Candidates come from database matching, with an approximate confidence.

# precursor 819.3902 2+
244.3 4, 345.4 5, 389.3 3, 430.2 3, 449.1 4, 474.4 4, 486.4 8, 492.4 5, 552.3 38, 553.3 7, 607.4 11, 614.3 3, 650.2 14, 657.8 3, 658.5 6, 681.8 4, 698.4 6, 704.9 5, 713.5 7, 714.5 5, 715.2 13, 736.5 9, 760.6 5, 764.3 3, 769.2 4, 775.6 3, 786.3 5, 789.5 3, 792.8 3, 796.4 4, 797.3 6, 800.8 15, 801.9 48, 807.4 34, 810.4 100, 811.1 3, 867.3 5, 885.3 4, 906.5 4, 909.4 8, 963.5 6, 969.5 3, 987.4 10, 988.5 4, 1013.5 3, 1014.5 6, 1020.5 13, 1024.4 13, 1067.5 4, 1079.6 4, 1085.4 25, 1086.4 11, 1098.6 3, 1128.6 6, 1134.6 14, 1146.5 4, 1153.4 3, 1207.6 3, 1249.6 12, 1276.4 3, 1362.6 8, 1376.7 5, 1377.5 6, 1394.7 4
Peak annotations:
  244.3 y2
  345.4 y3
  492.4 y4
  607.4 y5
  736.5 y6
  807.4 y7
  906.5 y8
  963.5 y9
  1020.5 y10
  1134.6 y11
  1249.6 y12
  1362.6 y13
  681.8 y13(2+)
  389.3 b3
  1146.5 b11
  1394.7 b13
  474.4 y4-18
  715.2 b7-17
  885.3 b9-17
  1013.5 b10-18
  1014.5 b10-17
  1128.6 b11-18
  1376.7 b13-18
  810.4 precursor-18(2+)
Match: QFIDNGGVAEDFTPK (99%)
Precursor mass error: -4.5 ppm
Share of listed intensity explained: 47%
Bonds covered: 12 of 14
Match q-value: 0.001
Precursor neutral mass: 1636.766 Da
Order not shown by the fragments: Q1-F2, P14-K15

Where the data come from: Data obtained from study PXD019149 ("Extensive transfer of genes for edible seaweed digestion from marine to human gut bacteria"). The sample is from Bacteroides thetaiotaomicron. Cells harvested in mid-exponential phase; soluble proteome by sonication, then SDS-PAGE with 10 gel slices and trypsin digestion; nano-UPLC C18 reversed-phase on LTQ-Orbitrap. Conditions of this sample: strain: 3731. The digest was prepared with trypsin. The mass spectrometer used for acquisition was LTQ Orbitrap Classic. Fragment masses are of low resolution, good to about 0.5 m/z.